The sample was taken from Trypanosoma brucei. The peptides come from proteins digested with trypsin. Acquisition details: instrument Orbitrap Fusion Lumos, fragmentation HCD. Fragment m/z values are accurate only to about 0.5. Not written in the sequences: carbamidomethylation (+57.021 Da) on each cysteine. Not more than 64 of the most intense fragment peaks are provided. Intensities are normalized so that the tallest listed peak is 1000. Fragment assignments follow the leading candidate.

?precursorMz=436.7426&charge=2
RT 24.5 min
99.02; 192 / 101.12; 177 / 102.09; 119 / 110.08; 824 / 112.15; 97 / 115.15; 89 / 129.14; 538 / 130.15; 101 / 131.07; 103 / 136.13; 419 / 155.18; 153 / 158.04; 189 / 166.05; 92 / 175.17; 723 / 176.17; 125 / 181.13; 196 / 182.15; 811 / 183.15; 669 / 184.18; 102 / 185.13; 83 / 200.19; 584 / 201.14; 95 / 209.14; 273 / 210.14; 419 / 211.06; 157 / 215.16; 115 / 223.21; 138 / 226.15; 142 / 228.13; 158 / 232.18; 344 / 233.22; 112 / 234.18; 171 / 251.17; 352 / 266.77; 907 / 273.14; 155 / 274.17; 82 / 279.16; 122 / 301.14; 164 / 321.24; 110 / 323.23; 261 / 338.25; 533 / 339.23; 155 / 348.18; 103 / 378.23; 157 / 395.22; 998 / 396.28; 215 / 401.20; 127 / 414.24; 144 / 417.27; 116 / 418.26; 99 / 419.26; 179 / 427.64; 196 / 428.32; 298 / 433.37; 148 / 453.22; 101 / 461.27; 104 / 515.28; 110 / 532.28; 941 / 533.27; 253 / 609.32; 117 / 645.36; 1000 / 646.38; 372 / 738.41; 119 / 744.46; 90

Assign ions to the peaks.
175.17	y1 +R
232.18	y2 +G
395.22	y3 +Y
532.28	y4 +H
266.77	y4++
645.36	y5 +L
744.46	y6 +V
228.13	b2 +QV
215.16	y2-NH3
378.23	y3-NH3
515.28	y4-NH3
210.14	b2-H2O
323.23	b3-H2O
461.27	b4-NH3
101.12	a1
200.19	a2
110.08	imm. H
136.13	imm. Y
396.28	y3 13C
533.27	y4 13C
646.38	y5 13C

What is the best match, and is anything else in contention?
QVLHYGR
ID confidence: high
Not ruled out: -